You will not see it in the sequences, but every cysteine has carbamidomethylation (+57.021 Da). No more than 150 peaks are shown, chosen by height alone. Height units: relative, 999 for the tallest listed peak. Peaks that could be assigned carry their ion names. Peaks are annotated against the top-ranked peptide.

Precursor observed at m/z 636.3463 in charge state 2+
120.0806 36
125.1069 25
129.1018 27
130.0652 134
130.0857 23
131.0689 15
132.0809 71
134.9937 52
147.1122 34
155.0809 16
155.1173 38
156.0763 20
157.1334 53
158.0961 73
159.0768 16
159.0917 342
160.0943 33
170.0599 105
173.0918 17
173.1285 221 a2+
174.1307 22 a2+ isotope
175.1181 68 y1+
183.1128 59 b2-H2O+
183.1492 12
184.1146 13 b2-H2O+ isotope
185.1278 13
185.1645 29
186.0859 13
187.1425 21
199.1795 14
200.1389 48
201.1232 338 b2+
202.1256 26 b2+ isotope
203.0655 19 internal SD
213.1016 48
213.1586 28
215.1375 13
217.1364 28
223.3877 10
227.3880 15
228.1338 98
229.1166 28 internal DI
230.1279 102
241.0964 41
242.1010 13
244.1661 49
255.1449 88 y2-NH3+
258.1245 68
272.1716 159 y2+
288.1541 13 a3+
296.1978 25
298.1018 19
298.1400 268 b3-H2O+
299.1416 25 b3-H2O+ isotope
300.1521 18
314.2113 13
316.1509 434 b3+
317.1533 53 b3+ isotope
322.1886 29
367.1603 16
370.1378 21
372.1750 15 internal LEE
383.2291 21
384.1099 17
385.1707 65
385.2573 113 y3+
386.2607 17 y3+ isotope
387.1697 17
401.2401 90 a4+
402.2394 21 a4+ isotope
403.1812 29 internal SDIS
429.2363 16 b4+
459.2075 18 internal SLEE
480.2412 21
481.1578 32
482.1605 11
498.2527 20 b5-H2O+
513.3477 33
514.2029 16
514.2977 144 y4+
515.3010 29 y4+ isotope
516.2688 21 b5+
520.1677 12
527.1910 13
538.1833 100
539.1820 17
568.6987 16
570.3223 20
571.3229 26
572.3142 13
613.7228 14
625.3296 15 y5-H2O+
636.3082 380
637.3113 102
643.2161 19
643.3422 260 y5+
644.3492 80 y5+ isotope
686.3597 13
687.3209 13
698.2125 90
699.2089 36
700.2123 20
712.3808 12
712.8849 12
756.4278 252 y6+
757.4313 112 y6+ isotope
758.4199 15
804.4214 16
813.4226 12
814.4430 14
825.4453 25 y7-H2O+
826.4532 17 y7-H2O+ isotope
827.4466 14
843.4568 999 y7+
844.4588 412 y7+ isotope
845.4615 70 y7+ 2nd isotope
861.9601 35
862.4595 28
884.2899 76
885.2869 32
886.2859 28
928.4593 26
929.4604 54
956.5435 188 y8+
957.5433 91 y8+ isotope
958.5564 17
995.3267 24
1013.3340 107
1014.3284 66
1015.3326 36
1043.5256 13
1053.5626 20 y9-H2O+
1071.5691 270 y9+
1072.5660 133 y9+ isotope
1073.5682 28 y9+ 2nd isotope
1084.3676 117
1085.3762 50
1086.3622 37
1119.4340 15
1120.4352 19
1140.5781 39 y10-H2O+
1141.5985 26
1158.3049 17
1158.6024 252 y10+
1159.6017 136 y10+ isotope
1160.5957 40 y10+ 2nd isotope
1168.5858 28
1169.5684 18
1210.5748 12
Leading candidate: LSDISLEELPR
Reliability: very strong
Chemical formula: C55H94N14O20; Monoisotopic mass: 1270.6769 Da; Precursor error: +0.9 ppm; Taxon: Escherichia coli; Precursor neutral mass: 1270.678 Da; Stretches of unproven order: none

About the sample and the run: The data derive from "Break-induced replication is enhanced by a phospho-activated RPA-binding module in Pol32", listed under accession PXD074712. The study's record names Escherichia coli and Saccharomyces cerevisiae. The sample: material: recombinant Trx-Pol32 RBM (aa 248-264) fusion protein expressed in E. coli; treatment: in vitro kinase reaction with TAP-tagged Cdc5. Cleavage enzyme: trypsin. Mass spectrometer Orbitrap Exploris 480, fragmentation HCD.